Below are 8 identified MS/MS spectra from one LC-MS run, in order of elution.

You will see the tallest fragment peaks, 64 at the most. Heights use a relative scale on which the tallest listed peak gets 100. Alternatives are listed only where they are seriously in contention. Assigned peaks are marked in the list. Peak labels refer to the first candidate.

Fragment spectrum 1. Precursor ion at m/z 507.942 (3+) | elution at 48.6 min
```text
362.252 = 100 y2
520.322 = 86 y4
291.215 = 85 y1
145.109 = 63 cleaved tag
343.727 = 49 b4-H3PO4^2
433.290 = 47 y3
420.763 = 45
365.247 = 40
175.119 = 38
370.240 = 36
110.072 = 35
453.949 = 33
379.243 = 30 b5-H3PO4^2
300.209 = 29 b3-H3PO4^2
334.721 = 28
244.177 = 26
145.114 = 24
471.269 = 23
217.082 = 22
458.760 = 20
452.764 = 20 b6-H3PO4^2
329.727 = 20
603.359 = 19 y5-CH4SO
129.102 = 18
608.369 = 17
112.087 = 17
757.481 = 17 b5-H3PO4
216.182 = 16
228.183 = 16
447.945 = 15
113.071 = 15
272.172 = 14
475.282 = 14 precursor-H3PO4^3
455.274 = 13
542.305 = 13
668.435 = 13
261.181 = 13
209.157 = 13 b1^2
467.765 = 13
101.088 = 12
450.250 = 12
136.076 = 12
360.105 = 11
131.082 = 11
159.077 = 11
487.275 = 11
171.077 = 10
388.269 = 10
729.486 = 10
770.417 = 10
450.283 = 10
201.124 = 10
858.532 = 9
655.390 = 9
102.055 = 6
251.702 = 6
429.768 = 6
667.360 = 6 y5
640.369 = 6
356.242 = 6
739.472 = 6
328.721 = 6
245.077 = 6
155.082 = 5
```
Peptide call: (itraq4)-K(itraq4)LS(ph)SAM(ox)SAAK(itraq4) (confidence 90%) or (itraq4)-K(itraq4)LSS(ph)AM(ox)SAAK(itraq4) (confidence 10%)
The peaks do not settle the modification site.
Modifications: an iTRAQ 4-plex tag on the N-terminus, an iTRAQ 4-plex tag on K1, phosphorylation on S3, oxidation on M6 and an iTRAQ 4-plex tag on K10
Chemical formula: C53[13C]9H113N15[15N]3O21PS

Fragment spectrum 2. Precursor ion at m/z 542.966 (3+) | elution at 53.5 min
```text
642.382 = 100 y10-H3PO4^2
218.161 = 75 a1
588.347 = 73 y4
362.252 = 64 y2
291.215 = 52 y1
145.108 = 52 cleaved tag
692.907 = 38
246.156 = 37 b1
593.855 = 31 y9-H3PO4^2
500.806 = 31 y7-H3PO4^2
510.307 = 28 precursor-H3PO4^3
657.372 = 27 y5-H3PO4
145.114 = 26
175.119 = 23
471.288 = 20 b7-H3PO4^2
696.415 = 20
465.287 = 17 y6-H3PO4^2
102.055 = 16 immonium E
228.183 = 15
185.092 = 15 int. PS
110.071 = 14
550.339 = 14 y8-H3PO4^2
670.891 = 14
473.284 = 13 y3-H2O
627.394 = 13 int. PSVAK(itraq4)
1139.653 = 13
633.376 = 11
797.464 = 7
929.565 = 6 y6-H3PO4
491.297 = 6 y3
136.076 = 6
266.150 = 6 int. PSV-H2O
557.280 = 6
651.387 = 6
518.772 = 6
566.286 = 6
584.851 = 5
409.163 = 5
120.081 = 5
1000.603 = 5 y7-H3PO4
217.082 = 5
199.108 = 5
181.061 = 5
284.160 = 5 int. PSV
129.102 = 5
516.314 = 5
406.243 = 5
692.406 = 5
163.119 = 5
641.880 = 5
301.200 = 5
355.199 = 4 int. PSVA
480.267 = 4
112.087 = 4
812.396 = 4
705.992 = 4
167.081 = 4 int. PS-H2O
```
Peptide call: (itraq4)-TPSVAK(itraq4)S(ph)PEAK(itraq4) (confidence 99%)
Modifications: an iTRAQ 4-plex tag on the N-terminus, an iTRAQ 4-plex tag on K6, phosphorylation on S7 and an iTRAQ 4-plex tag on K11
Chemical formula: C60[13C]9H120N16[15N]3O23P

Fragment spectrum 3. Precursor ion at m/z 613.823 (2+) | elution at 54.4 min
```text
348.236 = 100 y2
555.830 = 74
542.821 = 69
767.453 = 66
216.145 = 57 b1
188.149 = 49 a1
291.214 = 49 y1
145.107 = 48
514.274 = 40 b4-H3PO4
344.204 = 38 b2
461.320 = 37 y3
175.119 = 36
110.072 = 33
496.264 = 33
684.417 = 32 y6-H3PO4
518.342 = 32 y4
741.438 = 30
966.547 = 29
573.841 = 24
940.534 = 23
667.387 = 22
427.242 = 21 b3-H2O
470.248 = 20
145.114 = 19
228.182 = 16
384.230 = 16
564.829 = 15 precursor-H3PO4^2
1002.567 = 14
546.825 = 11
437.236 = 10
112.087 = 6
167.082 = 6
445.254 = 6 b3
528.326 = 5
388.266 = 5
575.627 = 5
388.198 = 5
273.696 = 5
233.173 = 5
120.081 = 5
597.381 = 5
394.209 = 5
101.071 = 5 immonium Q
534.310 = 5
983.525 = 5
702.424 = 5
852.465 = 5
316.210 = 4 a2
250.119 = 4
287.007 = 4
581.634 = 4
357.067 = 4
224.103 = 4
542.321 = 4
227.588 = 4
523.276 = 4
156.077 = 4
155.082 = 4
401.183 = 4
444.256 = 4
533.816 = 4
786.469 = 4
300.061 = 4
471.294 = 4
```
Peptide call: (itraq4)-AQTS(ph)PGLGK(itraq4) (confidence 90%) or (itraq4)-AQT(ph)SPGLGK(itraq4) (confidence 10%)
The peaks do not settle the modification site.
Modifications: an iTRAQ 4-plex tag on the N-terminus, phosphorylation on S4 and an iTRAQ 4-plex tag on K9
Chemical formula: C44[13C]6H88N13[15N]2O18P

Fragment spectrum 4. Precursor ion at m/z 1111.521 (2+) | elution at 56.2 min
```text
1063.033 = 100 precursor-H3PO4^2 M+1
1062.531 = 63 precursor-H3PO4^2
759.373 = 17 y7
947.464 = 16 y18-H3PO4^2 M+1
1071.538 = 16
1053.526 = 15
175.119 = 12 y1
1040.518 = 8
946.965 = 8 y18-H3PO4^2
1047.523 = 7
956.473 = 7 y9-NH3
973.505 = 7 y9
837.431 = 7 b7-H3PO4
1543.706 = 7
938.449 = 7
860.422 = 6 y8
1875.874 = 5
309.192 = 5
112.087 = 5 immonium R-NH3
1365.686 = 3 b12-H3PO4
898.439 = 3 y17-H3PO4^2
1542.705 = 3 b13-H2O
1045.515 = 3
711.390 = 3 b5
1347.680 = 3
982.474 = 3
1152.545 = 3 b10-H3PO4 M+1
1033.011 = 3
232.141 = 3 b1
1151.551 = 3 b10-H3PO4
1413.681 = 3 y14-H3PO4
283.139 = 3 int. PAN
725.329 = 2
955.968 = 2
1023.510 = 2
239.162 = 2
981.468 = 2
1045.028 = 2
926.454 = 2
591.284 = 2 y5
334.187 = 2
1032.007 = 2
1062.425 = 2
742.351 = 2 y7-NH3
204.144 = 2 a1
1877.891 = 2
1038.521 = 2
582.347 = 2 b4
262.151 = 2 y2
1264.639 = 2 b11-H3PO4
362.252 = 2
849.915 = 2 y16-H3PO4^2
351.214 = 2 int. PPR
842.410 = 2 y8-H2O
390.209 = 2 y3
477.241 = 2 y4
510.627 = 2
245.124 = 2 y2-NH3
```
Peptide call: (itraq4)-SPPREGS(ph)QGELTPANSQSR (confidence 98%)
Modifications: an iTRAQ 4-plex tag on the N-terminus and phosphorylation on S7
Chemical formula: C84[13C]3H145N29[15N]O36P

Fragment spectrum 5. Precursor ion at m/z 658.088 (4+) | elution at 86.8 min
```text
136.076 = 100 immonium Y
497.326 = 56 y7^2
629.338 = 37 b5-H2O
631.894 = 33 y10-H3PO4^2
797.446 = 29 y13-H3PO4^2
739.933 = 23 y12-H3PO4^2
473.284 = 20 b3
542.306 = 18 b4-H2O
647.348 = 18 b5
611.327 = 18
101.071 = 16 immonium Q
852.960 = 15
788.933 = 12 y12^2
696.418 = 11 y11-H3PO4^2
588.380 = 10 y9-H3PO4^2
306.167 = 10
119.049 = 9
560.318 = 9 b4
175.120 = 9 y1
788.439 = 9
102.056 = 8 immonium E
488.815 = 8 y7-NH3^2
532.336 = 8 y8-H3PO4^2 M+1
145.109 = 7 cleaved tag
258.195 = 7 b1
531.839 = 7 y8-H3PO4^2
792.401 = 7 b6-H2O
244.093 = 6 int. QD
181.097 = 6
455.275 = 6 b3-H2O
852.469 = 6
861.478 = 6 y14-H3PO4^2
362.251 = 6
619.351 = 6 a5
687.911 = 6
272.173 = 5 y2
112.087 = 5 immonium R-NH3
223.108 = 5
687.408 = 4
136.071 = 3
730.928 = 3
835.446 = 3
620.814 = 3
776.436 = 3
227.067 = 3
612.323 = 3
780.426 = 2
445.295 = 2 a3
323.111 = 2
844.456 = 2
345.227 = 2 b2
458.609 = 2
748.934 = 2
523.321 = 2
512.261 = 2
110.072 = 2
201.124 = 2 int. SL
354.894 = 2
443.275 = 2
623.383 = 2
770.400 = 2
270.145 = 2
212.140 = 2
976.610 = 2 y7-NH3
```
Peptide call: (itraq4)-LSQSSYQDSESLS(ph)PPRK(itraq4)VPR (confidence 99%)
Modifications: an iTRAQ 4-plex tag on the N-terminus, phosphorylation on S13 and an iTRAQ 4-plex tag on K17
Chemical formula: C104[13C]6H182N31[15N]2O39P

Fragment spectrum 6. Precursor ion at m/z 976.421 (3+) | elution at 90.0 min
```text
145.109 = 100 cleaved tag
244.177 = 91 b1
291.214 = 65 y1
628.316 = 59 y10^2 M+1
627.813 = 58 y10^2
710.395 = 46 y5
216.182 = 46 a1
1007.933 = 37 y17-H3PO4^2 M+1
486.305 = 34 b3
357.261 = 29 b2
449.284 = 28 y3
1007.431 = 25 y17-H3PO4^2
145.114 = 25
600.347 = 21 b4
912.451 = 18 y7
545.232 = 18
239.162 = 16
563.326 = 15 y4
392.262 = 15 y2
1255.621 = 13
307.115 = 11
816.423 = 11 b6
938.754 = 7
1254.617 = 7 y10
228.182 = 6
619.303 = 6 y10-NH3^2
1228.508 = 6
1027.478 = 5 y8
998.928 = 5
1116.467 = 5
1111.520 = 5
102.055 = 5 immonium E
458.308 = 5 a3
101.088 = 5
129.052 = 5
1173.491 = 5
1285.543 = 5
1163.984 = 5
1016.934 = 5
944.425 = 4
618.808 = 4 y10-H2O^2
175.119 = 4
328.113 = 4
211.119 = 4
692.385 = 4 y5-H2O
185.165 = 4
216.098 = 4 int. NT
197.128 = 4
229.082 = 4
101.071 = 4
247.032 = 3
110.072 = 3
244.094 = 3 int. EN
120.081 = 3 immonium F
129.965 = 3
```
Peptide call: (itraq4)-VIENTDGS(ph)EEEMDARDSDFNGTK(itraq4) (confidence 98%)
Modifications: an iTRAQ 4-plex tag on the N-terminus, phosphorylation on S8 and an iTRAQ 4-plex tag on K23
Chemical formula: C110[13C]6H184N31[15N]2O51PS

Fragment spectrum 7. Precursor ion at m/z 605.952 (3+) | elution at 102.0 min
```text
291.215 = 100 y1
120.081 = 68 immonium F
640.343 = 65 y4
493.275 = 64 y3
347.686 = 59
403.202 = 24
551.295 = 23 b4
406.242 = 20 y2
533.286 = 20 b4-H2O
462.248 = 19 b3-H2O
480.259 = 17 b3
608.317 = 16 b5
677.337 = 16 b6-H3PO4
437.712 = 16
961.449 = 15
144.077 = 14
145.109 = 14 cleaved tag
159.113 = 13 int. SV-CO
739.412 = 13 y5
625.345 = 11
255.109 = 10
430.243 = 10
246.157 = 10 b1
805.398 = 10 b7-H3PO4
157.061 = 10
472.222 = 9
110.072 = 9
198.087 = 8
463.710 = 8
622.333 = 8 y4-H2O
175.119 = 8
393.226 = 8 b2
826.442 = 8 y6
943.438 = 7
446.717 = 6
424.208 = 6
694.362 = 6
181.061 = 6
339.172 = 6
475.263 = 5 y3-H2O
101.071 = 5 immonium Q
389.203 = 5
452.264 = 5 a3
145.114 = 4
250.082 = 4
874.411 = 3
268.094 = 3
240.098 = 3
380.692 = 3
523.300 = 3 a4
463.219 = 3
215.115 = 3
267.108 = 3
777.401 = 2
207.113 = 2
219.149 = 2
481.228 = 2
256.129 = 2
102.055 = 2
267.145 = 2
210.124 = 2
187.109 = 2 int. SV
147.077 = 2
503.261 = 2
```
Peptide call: (itraq4)-TFSAGS(ph)QSSVFSDK(itraq4) (confidence 99%)
Modifications: an iTRAQ 4-plex tag on the N-terminus, phosphorylation on S6 and an iTRAQ 4-plex tag on K14
Chemical formula: C70[13C]6H119N18[15N]2O29P

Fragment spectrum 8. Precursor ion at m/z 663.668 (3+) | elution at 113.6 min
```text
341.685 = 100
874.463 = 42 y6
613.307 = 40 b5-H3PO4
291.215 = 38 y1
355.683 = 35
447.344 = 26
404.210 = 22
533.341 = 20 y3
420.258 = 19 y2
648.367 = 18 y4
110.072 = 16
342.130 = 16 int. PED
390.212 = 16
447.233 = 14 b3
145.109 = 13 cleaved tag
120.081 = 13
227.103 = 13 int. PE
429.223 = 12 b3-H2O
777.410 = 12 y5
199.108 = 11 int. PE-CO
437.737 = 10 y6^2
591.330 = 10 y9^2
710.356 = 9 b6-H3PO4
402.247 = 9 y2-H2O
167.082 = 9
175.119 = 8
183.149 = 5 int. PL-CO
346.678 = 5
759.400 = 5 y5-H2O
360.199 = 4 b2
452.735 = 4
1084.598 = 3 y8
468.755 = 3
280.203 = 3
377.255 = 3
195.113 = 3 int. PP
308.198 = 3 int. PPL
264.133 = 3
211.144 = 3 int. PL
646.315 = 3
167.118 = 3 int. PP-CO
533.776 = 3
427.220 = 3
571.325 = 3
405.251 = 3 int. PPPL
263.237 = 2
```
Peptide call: (itraq4)-SQSPS(ph)PPPLPEDLEK(itraq4) (confidence 98%)
Modifications: an iTRAQ 4-plex tag on the N-terminus, phosphorylation on S5 and an iTRAQ 4-plex tag on K15
Chemical formula: C79[13C]6H138N19[15N]2O31P

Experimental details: Sample origin: Mus musculus. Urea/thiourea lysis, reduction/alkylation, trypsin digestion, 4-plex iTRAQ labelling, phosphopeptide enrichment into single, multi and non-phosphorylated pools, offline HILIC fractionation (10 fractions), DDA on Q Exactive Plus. Experimental condition: material: primary astrocytes; extract: singly phosphorylated peptides; fraction: 2. Enzyme: trypsin.